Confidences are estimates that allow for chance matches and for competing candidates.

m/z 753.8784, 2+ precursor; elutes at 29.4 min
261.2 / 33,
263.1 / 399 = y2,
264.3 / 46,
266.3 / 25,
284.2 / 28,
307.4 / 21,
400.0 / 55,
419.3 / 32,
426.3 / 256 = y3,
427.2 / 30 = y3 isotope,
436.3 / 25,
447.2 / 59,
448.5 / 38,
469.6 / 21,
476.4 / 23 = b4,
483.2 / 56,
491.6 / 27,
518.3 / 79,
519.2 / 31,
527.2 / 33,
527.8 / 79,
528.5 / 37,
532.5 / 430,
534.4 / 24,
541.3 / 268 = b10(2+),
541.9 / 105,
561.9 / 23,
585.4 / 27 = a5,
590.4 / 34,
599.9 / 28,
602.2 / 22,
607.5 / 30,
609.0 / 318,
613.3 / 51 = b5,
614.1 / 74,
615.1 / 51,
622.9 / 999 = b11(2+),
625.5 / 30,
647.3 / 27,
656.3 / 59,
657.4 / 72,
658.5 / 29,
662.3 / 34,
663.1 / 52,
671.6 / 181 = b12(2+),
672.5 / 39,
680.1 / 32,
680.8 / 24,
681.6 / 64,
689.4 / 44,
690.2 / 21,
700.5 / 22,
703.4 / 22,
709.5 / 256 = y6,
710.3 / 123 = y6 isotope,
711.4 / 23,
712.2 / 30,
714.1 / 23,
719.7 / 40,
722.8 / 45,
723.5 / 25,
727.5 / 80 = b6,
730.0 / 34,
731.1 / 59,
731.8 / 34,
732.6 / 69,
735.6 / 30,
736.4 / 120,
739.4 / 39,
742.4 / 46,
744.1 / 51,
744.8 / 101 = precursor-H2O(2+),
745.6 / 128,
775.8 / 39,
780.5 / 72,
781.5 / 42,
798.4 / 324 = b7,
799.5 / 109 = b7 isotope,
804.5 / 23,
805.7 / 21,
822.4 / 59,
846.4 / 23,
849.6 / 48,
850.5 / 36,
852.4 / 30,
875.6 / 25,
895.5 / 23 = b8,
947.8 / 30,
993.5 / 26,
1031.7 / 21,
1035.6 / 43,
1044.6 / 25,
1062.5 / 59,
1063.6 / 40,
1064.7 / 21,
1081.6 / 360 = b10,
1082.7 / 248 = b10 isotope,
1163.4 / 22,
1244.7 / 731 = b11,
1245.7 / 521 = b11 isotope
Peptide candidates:
1) RGVYHNAPSVYPF	99%
Elemental formula: C71H99N19O18 | Error: +0.5 ppm | From protein: Uncharacterized protein (Tb11.01.1600, Q383U6) | Protein positions: 10-22 | Organism: Trypanosoma brucei | Precursor neutral mass: 1505.742 Da

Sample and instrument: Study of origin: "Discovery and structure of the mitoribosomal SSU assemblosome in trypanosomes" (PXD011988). Species sampled: Trypanosoma brucei brucei TREU927. Recorded for this sample: strain: TREU927; material: affinity-purified mitoribosomal small subunit assembly intermediate. Cleavage enzyme: trypsin. Spectra from LTQ Orbitrap Elite. Low-resolution MS/MS; allow 0.5 m/z on fragment masses.